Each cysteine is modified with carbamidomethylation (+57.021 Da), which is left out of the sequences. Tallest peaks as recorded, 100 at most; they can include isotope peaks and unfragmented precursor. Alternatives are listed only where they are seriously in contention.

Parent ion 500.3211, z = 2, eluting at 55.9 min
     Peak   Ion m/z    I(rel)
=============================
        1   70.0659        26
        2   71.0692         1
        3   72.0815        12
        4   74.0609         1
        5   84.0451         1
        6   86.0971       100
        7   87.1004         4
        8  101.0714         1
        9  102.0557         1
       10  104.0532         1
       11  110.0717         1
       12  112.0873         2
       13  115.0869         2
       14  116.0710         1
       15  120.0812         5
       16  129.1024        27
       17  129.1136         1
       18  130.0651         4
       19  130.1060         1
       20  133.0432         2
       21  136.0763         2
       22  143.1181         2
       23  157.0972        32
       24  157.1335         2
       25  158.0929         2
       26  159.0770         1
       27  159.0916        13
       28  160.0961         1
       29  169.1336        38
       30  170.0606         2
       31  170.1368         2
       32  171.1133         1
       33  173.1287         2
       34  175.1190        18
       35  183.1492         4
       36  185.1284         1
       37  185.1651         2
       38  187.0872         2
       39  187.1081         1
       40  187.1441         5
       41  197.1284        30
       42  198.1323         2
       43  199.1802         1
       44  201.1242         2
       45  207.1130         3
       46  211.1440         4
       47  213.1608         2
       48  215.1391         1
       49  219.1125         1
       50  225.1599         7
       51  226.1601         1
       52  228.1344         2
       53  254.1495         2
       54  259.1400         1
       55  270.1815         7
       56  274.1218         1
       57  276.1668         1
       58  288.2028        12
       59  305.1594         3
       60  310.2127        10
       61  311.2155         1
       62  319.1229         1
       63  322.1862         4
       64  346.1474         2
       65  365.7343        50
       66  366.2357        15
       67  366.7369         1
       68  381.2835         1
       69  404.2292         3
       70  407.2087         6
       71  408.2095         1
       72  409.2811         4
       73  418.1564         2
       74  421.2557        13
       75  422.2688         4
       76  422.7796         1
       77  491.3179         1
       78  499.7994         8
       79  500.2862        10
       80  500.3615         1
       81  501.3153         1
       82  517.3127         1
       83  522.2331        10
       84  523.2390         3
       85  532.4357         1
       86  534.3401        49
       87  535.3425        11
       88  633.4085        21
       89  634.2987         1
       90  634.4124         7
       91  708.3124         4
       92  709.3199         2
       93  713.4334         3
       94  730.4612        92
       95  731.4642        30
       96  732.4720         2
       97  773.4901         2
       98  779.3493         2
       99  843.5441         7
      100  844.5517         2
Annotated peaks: imm. L/I (86.0971) | y6 (730.4612) | y6++ (365.7343) | y4 (534.3401) | internal PV-CO (169.1336) | b2 (157.0972) | internal PV (197.1284) | y6 isotope (731.4642) | a2 (129.1024) | imm. P (70.0659) | y5 (633.4085) | y1 (175.1190) | y6++ isotope (366.2357) | y3 (421.2557) | imm. V (72.0815) | y4 isotope (535.3425) | internal VLP (310.2127) | b3 (270.1815) | y7 (843.5441) | y5 isotope (634.4124) | imm. F (120.0812) | y2 (322.1862) | imm. L/I isotope (87.1004) | internal LP (211.1440) | internal VLPV (409.2811) | internal LP-CO (183.1492) | y2-NH3 (305.1594) | y6-NH3 (713.4334) | y3-NH3 (404.2292) | y1-NH3 (158.0929) | internal PV-CO isotope (170.1368) | internal VL (213.1608) | y7 isotope (844.5517) | internal VL-CO (185.1651) | internal PV isotope (198.1323) | y6 2nd isotope (732.4720) | imm. R-NH3 (112.0873) | a2 isotope (130.1060) | internal VLP isotope (311.2155) | imm. R (129.1136) | y6++ 2nd isotope (366.7369) | prec-H2O++ (491.3179) | y4-NH3 (517.3127) | imm. P isotope (71.0692)
Hits:
#1 GVLPVIVFR (0.99)
Mods: none
Calculated mass: 998.6277 Da
Matched intensity: 82%
Backbone bonds with an ion: 7 of 8
Source protein: Lyase (FRAAL2073, Q0RP13)
Neutral mass: 998.628 Da
Stretches of unproven order: G1-V2

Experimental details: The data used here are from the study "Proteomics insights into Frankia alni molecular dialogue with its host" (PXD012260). Sample origin: Frankia alni ACN14a. Recorded for this sample: strain: ACN14a. Cleaved with trypsin. The mass spectrometer was Q Exactive.